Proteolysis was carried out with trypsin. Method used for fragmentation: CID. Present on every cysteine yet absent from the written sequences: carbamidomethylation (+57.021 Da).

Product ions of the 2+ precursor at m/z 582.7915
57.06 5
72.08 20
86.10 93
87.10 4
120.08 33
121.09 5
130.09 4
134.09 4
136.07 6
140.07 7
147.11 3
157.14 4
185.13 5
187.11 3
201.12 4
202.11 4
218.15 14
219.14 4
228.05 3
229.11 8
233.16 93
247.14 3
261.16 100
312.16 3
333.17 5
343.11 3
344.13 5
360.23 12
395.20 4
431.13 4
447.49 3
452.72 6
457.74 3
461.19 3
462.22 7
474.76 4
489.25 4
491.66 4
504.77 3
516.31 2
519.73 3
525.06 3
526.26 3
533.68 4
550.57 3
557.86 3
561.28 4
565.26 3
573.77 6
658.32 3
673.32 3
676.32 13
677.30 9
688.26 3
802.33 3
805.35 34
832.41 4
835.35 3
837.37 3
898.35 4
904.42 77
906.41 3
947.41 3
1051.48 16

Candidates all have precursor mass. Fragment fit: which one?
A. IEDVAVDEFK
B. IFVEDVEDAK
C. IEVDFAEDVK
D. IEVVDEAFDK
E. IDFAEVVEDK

Candidate B. Ion types: b and y; matched: 3 for A, 12 for B, 4 for C, 3 for D and 4 for E.

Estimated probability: 99%
Fragment assignments:
147.11 y1
462.22 y4
561.28 y5
676.32 y6
805.35 y7
904.42 y8
452.72 y8 2+
1051.48 y9
526.26 y9 2+
261.16 b2
360.23 b3
832.41 b7
130.09 y1-NH3
201.12 y2-NH3
658.32 y6-H2O
233.16 a2
247.14 FV internal
72.08 immonium V
86.10 immonium L/I
120.08 immonium F